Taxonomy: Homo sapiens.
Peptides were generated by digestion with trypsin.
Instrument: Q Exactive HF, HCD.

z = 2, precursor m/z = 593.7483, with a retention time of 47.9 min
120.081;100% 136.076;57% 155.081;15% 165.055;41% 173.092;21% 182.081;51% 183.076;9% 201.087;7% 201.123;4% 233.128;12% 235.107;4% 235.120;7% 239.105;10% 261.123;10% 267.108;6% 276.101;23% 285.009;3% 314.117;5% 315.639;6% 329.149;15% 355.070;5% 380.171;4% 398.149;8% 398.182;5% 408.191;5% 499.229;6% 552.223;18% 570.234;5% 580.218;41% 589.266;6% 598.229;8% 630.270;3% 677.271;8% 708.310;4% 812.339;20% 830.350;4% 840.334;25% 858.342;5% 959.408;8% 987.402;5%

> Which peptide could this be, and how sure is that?
EAMEHPYFY
Confidence in the match: 0.99
Other contenders: -

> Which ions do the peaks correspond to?
imm F 120.081 | imm Y 136.076 | a2 173.092 | y1 182.081 | b2-H2O 183.076 | b2 201.087 | int. PY-CO 233.128 | int. HP 235.120 | int. PY 261.123 | int. EH 267.108 | b3-H2O 314.117 | y2 329.149 | int. MEH 398.149 | int. HPY 398.182 | int. PYF 408.191 | a5 570.234 | b5-H2O 580.218 | y4 589.266 | b5 598.229 | b6-H2O 677.271 | a7 830.350 | b7-H2O 840.334 | b7 858.342 | b8-H2O 987.402

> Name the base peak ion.
m/z 120.081 is imm F: the immonium ion of phenylalanine.